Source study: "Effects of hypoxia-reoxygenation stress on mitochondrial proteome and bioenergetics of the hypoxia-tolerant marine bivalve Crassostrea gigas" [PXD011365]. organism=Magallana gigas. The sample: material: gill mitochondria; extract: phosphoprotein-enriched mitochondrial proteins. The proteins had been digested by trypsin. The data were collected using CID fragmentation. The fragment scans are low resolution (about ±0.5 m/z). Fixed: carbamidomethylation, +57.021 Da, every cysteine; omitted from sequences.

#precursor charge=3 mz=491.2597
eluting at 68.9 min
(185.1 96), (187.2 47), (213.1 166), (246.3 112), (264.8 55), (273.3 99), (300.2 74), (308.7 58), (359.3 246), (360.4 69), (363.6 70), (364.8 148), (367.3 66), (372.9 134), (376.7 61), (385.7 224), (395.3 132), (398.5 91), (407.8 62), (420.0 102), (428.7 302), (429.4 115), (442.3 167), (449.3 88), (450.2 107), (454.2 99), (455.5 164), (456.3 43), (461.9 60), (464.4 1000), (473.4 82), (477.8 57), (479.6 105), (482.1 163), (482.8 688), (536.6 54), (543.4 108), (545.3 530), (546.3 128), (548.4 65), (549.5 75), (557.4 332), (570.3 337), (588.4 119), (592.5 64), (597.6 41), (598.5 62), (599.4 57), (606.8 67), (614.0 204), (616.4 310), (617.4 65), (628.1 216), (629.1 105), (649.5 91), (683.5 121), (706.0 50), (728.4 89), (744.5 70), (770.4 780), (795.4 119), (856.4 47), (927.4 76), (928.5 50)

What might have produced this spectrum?
AREELEQAWIAR - 99%

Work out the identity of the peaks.
246.3: y2; 273.3: y4^2; 308.7: y5^2; 359.3: y3; 360.4: y3 isotope; 364.8: b6^2; 372.9: y6^2; 420.0: b7-H2O^2; 428.7: b7^2; 464.4: b8^2; 545.3: y4; 546.3: y4 isotope; 557.4: b9^2; 614.0: b10^2 or y10-H2O^2; 616.4: y5; 617.4: y5 isotope; 649.5: b11^2; 728.4: b6; 744.5: y6; 856.4: b7; 927.4: b8; 928.5: b8 isotope